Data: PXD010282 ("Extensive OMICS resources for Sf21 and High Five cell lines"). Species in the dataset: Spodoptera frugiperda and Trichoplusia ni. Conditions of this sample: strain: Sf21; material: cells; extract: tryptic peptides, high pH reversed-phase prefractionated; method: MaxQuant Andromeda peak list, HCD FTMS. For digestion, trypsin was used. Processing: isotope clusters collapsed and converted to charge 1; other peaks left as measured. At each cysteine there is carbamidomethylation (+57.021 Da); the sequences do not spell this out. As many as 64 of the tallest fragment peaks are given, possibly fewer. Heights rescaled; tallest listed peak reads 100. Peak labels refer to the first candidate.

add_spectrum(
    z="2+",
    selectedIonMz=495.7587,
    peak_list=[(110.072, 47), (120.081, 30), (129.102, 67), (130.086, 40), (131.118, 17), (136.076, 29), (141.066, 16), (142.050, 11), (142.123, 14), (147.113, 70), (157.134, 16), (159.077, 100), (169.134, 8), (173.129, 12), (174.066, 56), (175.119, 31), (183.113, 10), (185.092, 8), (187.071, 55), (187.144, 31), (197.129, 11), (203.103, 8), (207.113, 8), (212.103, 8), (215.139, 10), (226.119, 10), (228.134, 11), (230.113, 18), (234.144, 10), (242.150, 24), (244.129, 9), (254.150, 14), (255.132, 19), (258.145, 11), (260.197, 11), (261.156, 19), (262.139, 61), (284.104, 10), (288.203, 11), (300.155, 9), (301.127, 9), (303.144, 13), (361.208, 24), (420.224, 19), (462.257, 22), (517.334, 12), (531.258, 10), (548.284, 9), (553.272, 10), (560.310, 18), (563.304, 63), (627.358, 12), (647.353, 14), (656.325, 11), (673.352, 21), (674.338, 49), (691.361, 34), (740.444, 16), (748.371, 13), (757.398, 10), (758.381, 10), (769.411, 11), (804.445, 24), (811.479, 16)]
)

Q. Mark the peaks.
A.
mz,ion
129.102,y1-18
130.086,y1-17
147.113,y1
159.077,a2
187.071,b2
244.129,y2-18
262.139,y2
300.155,b3
462.257,y4
563.304,y5
673.352,y6-18
674.338,y6-17
691.361,y6
804.445,y7

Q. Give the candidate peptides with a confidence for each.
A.
#1 DALQTISDK [0.99]

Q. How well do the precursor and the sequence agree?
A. m/z (calc) = 495.7587; error = -0.1 ppm.

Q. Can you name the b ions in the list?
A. b2 and b3.

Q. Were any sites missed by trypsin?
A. None were missed.

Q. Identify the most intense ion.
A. The m/z 159.077 peak is a2, meaning the first 2 residues (DA), charge 1+, minus CO.